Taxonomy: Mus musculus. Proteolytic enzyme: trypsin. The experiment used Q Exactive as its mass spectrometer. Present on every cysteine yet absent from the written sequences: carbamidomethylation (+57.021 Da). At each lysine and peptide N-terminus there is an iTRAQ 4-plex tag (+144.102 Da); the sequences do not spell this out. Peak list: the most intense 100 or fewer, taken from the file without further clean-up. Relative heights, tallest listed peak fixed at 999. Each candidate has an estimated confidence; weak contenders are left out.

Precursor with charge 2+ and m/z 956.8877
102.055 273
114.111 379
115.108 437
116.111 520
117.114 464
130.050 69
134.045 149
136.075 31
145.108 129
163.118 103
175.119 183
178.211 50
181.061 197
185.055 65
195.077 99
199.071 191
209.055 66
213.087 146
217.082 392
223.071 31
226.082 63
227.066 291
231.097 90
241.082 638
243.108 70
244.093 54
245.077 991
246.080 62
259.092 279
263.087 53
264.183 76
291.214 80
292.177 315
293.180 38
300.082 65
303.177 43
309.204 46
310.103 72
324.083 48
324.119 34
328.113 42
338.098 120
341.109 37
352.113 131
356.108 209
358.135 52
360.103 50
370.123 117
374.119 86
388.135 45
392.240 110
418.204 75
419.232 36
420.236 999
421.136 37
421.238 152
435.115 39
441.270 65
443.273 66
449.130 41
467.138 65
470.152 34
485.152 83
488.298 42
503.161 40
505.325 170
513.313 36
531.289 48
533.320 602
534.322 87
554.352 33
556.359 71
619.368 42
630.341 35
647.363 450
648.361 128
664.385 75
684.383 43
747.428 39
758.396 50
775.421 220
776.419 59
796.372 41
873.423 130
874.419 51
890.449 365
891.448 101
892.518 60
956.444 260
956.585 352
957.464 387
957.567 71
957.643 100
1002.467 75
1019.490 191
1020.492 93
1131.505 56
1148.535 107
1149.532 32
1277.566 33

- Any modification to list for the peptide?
  No, none to report.

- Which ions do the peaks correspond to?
  134.045 -> y1 +D; 263.087 -> y2 +E; 292.177 -> b1 +F; 420.236 -> b2 +Q; 533.320 -> b3 +I; 647.363 -> b4 +N; 775.421 -> b5 +Q; 890.449 -> b6 +D; 1019.490 -> b7 +E; 1148.535 -> b8 +E; 1277.566 -> b9 +E; 245.077 -> y2-18; 360.103 -> y3-18; 630.341 -> b4-17; 758.396 -> b5-17; 873.423 -> b6-17; 1002.467 -> b7-17; 1131.505 -> b8-17; 264.183 -> a1; 392.240 -> a2; 505.325 -> a3; 619.368 -> a4; 747.428 -> a5; 231.097 -> internal-EE-28; 241.082 -> internal-EE-18; 243.108 -> internal-NQ; 244.093 -> internal-QD; 259.092 -> internal-EE; 356.108 -> internal-DEE-18; 358.135 -> internal-NQD; 370.123 -> internal-EEE-18; 374.119 -> internal-DEE; 388.135 -> internal-EEE; 503.161 -> internal-DEEE; 102.055 -> immonium E; 145.108 -> whole tag; 114.111 -> reporter ion; 115.108 -> reporter ion; 116.111 -> reporter ion; 117.114 -> reporter ion; 246.080 -> y2-18 isotope; 293.180 -> b1 isotope; 421.238 -> b2 isotope; 534.322 -> b3 isotope; 648.361 -> b4 isotope; 776.419 -> b5 isotope; 874.419 -> b6-17 isotope; 891.448 -> b6 isotope; 1020.492 -> b7 isotope; 1149.532 -> b8 isotope

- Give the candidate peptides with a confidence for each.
  FQINQDEEEEEDED
Match confidence: near certain
Alternative assignments: n/a

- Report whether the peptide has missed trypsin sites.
  There are none.

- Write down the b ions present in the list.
  b1, b2, b3, b4, b5, b6, b7, b8 and b9.